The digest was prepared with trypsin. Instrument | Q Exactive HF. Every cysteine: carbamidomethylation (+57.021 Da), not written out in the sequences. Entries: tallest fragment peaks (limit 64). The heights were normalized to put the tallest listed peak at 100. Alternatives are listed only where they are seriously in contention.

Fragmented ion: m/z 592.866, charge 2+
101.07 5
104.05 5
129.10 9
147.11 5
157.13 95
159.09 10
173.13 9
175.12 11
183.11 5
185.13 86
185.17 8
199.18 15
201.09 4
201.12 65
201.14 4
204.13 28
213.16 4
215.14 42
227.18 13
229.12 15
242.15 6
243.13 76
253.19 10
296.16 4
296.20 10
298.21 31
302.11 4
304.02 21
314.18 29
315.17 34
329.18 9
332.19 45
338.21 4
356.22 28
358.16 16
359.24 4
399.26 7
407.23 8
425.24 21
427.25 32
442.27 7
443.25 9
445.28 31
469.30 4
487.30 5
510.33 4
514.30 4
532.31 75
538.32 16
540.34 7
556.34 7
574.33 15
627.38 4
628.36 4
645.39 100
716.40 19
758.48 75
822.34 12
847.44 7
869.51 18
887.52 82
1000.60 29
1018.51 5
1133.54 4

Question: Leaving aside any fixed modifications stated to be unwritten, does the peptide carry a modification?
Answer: Modifications to report: none.

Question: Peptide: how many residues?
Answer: Residue count: 11.

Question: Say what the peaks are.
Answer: y1 at 147.11, y2 at 204.13, y3 at 332.19, y4 at 445.28, y5 at 532.31, y6 at 645.39, y7 at 758.48, y8 at 887.52, y9 at 1000.60, b2 at 185.13, b3 at 298.21, b4 at 427.25, b5 at 540.34, y1-H2O at 129.10, y3-H2O at 314.18, y3-NH3 at 315.17, y5-H2O at 514.30, y6-H2O at 627.38, y8-H2O at 869.51, a2 at 157.13, internal LS-CO at 173.13, internal LS-H2O at 183.11, internal LI-CO at 199.18, internal LS at 201.12, internal IE-CO at 215.14, internal LI at 227.18, internal IQ at 242.15, internal IE at 243.13, internal SIQ at 329.18, internal LIE-H2O at 338.21, internal LIE at 356.22, internal LSIQ at 442.27, internal EILS at 443.25, immonium Q at 101.07

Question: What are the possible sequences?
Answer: ALIEILSIQGK (prob. 99%)

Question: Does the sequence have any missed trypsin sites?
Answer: Missed cleavages: none.

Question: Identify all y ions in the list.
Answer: y1, y2, y3, y4, y5, y6, y7, y8 and y9.